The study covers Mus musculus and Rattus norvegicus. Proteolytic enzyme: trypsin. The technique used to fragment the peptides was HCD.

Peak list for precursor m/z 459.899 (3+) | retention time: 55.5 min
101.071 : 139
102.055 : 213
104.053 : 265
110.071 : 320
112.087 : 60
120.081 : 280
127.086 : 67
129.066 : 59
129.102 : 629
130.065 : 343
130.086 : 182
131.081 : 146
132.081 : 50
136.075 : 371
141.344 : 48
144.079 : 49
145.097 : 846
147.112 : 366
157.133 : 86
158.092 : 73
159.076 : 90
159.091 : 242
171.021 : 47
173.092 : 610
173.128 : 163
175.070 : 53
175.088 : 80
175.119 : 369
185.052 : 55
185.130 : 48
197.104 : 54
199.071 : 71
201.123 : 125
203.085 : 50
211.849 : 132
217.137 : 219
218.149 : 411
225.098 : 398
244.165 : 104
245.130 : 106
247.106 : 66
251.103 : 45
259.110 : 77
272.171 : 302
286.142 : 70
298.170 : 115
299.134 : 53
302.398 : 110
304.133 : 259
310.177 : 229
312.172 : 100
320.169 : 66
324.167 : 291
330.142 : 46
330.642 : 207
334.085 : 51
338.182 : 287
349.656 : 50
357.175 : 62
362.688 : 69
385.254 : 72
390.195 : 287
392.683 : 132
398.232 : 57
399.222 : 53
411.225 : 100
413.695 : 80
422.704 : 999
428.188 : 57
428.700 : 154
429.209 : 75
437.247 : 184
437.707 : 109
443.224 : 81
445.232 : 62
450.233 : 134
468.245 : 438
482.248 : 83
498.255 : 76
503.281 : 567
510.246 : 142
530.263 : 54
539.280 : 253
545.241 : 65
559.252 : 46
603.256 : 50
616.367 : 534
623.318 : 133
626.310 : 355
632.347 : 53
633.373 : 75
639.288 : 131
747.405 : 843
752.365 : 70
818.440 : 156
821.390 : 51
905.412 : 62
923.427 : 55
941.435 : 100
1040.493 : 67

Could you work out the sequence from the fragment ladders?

Precursor m/z = 459.899, charge = 3+, neutral mass = 1376.675 Da.

The y series goes from the C-terminus, and its starting value is water plus a proton (19.018):
y1 147.112: +128.094 = K
y2 310.177: +163.065 = Y
y3 411.225: +101.048 = T
y4 468.245: +57.020 = G
y5 539.280: +71.035 = A
y6 626.310: +87.030 = S
y8 941.435: +315.125 = maybe E + W; order not shown
y9 1040.493: +99.058 = V
MH+ minus the last y ion: 337.19 = a gap of unknown composition

b series, read from the N-terminus, beginning at a proton (1.007):
b2 201.123: +200.116 = maybe L/I + S, or T + V; order not shown
b3 338.182: +137.059 = H
b4 437.247: +99.065 = V
b5 623.318: +186.071 = W
b6 752.365: +129.047 = E

Partial sequence: [200.116 Da]HVWESAGTYK.

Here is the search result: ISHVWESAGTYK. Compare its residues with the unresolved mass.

- IS: calculated 200.116, observed 200.116
The peptide's calculated mass is 1376.672 Da.

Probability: 0.99
Identified fragments:
102.06,imm(E)
110.07,imm(H)
129.10,y1-H2O
130.09,y1-NH3
136.08,imm(Y)
147.11,y1
159.09,imm(W)
173.13,a2
197.10,y3-H2O++
201.12,b2
310.18,y2
312.17,b5++
320.17,b3-H2O
324.17,SHV internal
338.18,b3
411.23,y3
437.25,b4
450.23,y4-H2O
468.25,y4
510.25,SHVW internal
539.28,y5
623.32,b5
626.31,y6
752.37,b6
821.39,b7-H2O
923.43,y8-H2O
941.44,y8
1040.49,y9